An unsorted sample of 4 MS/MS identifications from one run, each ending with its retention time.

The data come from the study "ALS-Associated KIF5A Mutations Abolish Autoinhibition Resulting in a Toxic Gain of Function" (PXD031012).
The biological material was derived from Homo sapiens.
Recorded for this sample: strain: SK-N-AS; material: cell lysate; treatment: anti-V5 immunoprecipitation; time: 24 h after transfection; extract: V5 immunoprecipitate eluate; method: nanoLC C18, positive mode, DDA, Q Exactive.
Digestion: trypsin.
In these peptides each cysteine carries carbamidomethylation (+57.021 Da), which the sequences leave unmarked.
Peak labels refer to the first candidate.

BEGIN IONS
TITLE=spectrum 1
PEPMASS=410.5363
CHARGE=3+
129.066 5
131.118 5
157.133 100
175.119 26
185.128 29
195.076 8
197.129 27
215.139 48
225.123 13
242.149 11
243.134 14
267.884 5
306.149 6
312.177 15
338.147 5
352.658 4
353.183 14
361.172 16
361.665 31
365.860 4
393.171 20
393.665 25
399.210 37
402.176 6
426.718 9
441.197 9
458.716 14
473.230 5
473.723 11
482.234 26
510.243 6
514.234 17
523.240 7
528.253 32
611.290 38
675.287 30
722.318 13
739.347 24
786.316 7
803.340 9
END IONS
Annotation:
y1 175.119
y2 312.177
y3 399.210
y4 528.253
y5 675.287
y5^2 338.147
y6 803.340
y6^2 402.176
y7^2 458.716
y7^3 306.149
y8^2 523.240
b2 185.128
y4-H2O 510.243
y5-CH4SO 611.290
y6-CH4SO 739.347
y6-NH3 786.316
y6-H2O^2 393.171
y6-NH3^2 393.665
y7-CH4SO^2 426.718
y8-H2O^2 514.234
a2 157.133
int LE-CO 215.139
int LE-H2O 225.123
int LQ 242.149
int LE 243.134
Potential peptides: {"ALELQM[Oxidation]ESHR": "99%"}
RT (min): 26.9

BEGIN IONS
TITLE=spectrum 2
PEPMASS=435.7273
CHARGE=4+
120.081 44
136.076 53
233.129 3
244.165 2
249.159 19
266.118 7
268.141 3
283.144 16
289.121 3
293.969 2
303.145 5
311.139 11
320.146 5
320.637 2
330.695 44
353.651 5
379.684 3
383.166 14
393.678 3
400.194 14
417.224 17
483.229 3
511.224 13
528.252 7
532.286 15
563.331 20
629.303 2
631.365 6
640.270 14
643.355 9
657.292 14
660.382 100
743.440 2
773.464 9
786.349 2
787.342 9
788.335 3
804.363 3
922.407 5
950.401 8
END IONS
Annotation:
y2 244.165
y4 563.331
y5 660.382
y5^2 330.695
y6 773.464
b3 400.194
b4 528.252
b5 657.292
b6 804.363
y5-NH3 643.355
b2-NH3 268.141
b3-NH3 383.166
b4-NH3 511.224
b5-NH3 640.270
b5-H2O^2 320.146
b5-NH3^2 320.637
b6-H2O 786.349
b6-NH3 787.342
b6-H2O^2 393.678
b7-NH3 950.401
a5 629.303
int FY-CO 283.144
int FY 311.139
int PYR 417.224
immonium F 120.081
immonium Y 136.076
Potential peptides: {"QRDQEFYIPYRPK": "99%"}
RT (min): 44.3

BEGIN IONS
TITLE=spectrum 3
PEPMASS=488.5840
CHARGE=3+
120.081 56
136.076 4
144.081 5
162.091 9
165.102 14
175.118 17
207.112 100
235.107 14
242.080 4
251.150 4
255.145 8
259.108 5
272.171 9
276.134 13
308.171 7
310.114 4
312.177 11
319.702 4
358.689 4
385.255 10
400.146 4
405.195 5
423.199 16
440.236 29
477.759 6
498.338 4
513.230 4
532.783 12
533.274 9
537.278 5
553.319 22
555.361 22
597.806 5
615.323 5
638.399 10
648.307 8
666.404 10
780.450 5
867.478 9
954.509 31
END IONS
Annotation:
y1 175.118
y2 312.177
y3 440.236
y4 553.319
y5 666.404
y6 780.450
y7 867.478
y8 954.509
y8^2 477.759
y10^2 615.323
b2 235.107
y9-H2O^2 532.783
y9-NH3^2 533.274
a2 207.112
int FQ 276.134
int FFQ 423.199
immonium F 120.081
Potential peptides: {"SFFQSSNLIQHR": "99%"}
RT (min): 48.3

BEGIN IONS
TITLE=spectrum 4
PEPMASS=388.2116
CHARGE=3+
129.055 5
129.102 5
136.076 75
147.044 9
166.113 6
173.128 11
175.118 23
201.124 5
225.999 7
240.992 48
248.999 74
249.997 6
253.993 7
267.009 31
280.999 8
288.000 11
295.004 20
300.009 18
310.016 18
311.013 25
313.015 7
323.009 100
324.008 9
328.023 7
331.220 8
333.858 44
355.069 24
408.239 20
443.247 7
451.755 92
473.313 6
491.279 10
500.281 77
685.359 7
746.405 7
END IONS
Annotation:
y1 175.118
y2 331.220
y2^2 166.113
y6^2 408.239
y7^2 451.755
y8^2 500.281
y8^3 333.858
y7-NH3^2 443.247
y8-H2O^2 491.279
b6-H2O 685.359
immonium Y 136.076
Potential peptides: {"YPSLELERR": "99%"}
RT (min): 40.8